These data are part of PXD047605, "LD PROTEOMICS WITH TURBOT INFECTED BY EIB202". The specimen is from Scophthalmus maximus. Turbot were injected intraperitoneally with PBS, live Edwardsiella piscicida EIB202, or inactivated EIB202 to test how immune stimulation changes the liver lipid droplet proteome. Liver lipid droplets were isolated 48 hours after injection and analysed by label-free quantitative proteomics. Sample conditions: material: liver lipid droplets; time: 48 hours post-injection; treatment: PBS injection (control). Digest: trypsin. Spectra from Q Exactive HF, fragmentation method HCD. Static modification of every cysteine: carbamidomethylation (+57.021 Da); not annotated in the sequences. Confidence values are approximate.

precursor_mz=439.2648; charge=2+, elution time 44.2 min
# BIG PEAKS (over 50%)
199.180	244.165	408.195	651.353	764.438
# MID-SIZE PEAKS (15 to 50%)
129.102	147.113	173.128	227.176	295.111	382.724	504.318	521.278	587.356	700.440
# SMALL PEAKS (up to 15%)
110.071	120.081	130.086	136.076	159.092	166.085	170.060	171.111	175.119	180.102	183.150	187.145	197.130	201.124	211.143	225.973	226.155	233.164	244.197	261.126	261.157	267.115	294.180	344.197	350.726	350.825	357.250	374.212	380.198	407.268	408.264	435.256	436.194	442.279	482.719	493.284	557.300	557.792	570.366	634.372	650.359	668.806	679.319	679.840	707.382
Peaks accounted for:
147.113 → y1 +K
244.165 → y2 +P
357.250 → y3 +L
504.318 → y4 +F
651.353 → y5 +M[Oxidation]
764.438 → y6 +L
382.724 → y6++
227.176 → b2 +IL
374.212 → b3 +M[Oxidation]
521.278 → b4 +F
129.102 → y1-H2O
130.086 → y1-NH3
226.155 → y2-H2O
587.356 → y5-CH4SO
700.440 → y6-CH4SO
350.726 → y6-CH4SO++
570.366 → b5-CH4SO
199.180 → a2
493.284 → a4
407.268 → parent-CH4SO++
183.150 → internal-LP-CO
211.143 → internal-LP
261.126 → internal-LM[Oxidation]
267.115 → internal-M[Oxidation]F-CO
295.111 → internal-M[Oxidation]F
408.195 → internal-LM[Oxidation]F
120.081 → immonium F
Best match: ILM[Oxidation]FLPK
Estimated probability: 99%
Mods: oxidation on M3
Chemical formula: C43H72N8O9S
Error: +0.9 ppm
Measured neutral mass: 876.515 Da
Stretches of unproven order: none